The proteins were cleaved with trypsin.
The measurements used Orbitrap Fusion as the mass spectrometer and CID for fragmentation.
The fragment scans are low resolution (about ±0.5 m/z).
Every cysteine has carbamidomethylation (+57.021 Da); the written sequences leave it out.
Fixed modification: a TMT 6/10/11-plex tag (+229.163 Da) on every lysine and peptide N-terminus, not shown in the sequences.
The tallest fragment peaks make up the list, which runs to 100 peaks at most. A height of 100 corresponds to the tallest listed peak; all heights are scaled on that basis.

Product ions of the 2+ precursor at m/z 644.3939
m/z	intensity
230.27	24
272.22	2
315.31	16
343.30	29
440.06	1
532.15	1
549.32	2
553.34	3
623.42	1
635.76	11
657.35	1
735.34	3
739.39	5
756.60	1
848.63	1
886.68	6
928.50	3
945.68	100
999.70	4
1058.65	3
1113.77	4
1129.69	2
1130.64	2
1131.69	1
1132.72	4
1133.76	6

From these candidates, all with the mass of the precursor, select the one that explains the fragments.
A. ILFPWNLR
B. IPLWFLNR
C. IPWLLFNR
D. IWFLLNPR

Best fit: B
How many b and y ions does each candidate match? 4 for A, 11 for B, 8 for C and 4 for D.

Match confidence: firm, 99%
Fragment assignments: 315.31: a(1), 343.30: b(1), 553.34: b(3), 635.76: precursor-H2O++, 735.34: y(5), 739.39: b(4), 886.68: b(5), 928.50: y(7)-NH3, 945.68: y(7), 999.70: b(6), 1113.77: b(7)